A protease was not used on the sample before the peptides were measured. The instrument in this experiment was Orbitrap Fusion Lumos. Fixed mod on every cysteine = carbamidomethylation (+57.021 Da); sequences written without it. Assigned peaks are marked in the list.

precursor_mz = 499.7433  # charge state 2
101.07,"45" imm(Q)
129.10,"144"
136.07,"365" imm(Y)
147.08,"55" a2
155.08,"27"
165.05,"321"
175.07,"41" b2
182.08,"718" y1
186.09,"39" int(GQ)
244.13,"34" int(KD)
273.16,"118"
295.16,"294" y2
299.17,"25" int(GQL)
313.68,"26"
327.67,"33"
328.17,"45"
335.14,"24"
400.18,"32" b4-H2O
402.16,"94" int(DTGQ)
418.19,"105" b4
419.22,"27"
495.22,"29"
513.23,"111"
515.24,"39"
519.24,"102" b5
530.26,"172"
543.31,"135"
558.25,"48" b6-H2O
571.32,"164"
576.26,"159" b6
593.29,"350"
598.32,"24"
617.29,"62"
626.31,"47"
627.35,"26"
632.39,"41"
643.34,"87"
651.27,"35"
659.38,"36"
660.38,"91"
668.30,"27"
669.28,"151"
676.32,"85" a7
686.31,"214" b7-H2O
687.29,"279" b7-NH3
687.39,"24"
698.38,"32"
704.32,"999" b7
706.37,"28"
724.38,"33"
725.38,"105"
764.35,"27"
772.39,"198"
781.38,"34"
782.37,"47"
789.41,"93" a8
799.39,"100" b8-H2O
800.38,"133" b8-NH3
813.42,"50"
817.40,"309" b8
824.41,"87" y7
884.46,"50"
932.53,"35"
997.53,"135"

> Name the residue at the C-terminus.
Tyrosine, Y.

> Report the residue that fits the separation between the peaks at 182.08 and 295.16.
Here the gap is 113.08, a match for leucine or isoleucine (L/I) with its residue mass of 113.08.

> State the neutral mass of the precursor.
997.472 Da, calculated as (m/z − 1.00728) × 2.

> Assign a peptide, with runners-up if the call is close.
SSKDTGQLY, 0.99

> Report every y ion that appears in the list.
y1, y2 and y7.

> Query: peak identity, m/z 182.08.
The peak at m/z 182.08 belongs to y1, i.e. the last residue (Y), charge 1+.